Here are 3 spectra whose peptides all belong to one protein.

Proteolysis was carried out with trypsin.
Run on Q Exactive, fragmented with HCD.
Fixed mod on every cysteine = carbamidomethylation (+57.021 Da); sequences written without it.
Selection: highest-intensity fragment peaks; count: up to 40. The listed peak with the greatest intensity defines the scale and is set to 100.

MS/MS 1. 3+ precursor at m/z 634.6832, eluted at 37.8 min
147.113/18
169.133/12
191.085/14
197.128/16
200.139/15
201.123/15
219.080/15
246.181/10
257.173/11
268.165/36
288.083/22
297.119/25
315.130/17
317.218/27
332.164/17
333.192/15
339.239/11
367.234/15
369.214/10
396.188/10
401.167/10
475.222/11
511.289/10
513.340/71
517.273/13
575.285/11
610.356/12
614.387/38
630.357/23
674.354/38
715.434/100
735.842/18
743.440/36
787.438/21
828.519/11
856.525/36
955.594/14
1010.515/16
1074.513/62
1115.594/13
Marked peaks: 147.11 y_1 +K | 246.18 y_2 +V | 317.22 y_3 +A | 513.34 y_5 +PV | 257.17 y_5 2+ | 614.39 y_6 +T | 715.43 y_7 +T | 828.52 y_8 +I | 1115.59 y_11 +GN[Deamidated]D | 200.14 b_2 +AK | 575.29 b_5 +LDM[Oxidation] | 674.35 b_6 +V | 787.44 b_7 +L | 1074.51 b_10 +GN[Deamidated]D | 511.29 b_5-CH4SO | 610.36 b_6-CH4SO | 1010.52 b_10-CH4SO | 169.13 internal PV-CO | 197.13 internal PV | 268.17 internal PVA | 288.08 internal GN[Deamidated]D | 367.23 internal PVAV | 369.21 internal TPVA | 401.17 internal LGN[Deamidated]D | 475.22 internal LDM[Oxidation]V
Best candidate: AKLDM[Oxidation]VLGN[Deamidated]DITTPVAVK
Reliability: fairly confident

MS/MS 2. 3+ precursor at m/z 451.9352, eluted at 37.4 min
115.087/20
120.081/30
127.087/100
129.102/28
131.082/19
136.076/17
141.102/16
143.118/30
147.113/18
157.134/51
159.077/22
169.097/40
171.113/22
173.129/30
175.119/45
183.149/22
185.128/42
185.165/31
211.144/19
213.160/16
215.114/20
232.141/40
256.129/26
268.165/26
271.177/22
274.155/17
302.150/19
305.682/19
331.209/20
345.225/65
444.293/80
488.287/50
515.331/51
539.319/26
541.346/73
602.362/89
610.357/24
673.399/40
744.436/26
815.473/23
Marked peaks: 175.12 y_1 +R | 232.14 y_2 +G | 345.23 y_3 +L | 444.29 y_4 +V | 515.33 y_5 +A | 602.36 y_6 +S | 673.40 y_7 +A | 744.44 y_8 +A | 815.47 y_9 +A | 185.13 b_2 +LA | 539.32 b_6 | 610.36 b_7 +A | 215.11 y_2-NH3 | 157.13 a_2 | 131.08 internal AS-CO | 141.10 internal PA-CO | 143.12 internal AV-CO | 159.08 internal AS | 169.10 internal PA | 171.11 internal AV | 185.17 internal VL-CO | 213.16 internal VL | 256.13 internal ASP | 268.17 internal PAV
Best candidate: LASPAVAAASAVLGR
Reliability: confident

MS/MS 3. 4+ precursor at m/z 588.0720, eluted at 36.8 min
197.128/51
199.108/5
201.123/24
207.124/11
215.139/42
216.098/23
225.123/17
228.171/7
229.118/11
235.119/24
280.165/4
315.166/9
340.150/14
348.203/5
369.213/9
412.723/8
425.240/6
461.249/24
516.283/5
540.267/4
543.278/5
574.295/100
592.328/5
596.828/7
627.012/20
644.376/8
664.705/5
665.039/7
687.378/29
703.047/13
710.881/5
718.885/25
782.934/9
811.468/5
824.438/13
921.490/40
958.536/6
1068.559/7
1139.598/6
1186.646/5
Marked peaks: 574.30 y_5 | 687.38 y_6 +L | 824.44 y_7 +H | 412.72 y_7 2+ | 921.49 y_8 +P | 461.25 y_8 2+ | 1068.56 y_9 +F | 1139.60 y_10 +A | 718.89 y_13 2+ +PTV | 782.93 y_14 2+ +K | 627.01 y_17 3+ +SQV | 664.71 y_18 3+ +L | 703.05 y_19 3+ +D | 225.12 b_2-H2O | 340.15 b_3-H2O | 540.27 b_5-H2O | 596.83 b_11-H2O 2+ | 215.14 a_2 | 199.11 internal PT | 201.12 internal LS | 207.12 internal PH-CO | 216.10 internal SQ | 228.17 internal VK | 229.12 internal ID | 235.12 internal PH | 315.17 internal SQV | 348.20 internal PHL | 369.21 internal PTVA | 516.28 internal PTVAF | 665.04 y_18 3+ isotope
Best candidate: EIDLSQVKPTVAFPHLPSNTR
Reliability: confident

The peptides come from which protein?
3-isopropylmalate dehydratase large subunit (leuC, A3DHI4, Acetivibrio thermocellus).

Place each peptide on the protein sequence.
AKLDMVLGNDITTPVAVK (27-44), EIDLSQVKPTVAFPHLPSNTR (262-282), LASPAVAAASAVLGR (398-412).

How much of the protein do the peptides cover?
The peptides cover 54 of the 419 residues, i.e. 13%.